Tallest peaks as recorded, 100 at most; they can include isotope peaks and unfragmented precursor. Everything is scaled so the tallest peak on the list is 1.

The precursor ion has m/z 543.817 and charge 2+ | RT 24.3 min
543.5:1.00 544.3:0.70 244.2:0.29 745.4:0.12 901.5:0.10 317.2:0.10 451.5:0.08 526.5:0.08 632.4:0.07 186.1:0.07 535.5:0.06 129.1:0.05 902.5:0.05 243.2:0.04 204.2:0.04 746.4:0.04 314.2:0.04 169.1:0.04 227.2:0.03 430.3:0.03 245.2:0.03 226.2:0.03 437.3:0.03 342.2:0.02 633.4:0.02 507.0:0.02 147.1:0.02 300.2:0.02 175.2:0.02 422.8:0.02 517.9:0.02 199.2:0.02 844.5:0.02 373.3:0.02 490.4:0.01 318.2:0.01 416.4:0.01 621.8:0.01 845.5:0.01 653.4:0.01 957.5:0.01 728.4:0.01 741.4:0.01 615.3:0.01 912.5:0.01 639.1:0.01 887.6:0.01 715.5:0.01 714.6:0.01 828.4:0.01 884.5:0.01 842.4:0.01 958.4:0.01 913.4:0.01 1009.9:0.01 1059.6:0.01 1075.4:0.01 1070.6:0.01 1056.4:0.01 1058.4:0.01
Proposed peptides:
1. GQGVLSEKLR	almost certain
Modifications: none | Formula: C46H83N15O15 | Monoisotopic mass: 1085.6193 Da | Bonds covered: 6 of 9 | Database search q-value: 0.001 | Protein match: Receptor expression-enhancing protein 2 (Reep2, Q8VCD6) | Protein's organism: Mus musculus | Precursor neutral mass: 1085.619 Da | Order not shown by the fragments: G1-Q2, S6-E7, K8-L9
Explained peaks:
169.1  b_2-NH3
175.2  y_1
186.1  b_2
226.2  b_3-NH3
243.2  b_3
314.2  a_4
342.2  b_4
373.3  y_6^2
416.4  y_3
422.8  y_7^2
437.3  b_5-H2O
451.5  y_8^2
632.4  y_5
633.4  y_5 M+1
653.4  b_7-H2O
728.4  y_6-NH3
745.4  y_6
746.4  y_6 M+1
844.5  y_7
845.5  y_7 M+1
901.5  y_8
902.5  y_8 M+1
912.5  b_9
913.4  b_9 M+1

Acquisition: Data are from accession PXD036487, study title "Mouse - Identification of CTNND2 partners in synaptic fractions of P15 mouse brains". Sample from Mus musculus. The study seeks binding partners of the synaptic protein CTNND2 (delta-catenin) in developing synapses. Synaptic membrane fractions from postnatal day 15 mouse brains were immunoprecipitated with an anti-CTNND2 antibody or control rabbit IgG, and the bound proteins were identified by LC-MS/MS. Sample details: strain: Swiss; material: brain synaptic membrane fraction; time: postnatal day 15. The proteins underwent trypsin digestion. For these measurements the instrument was Orbitrap Fusion and fragmentation was done by HCD. Fragments were measured at unit resolution, so match them within 0.5 m/z.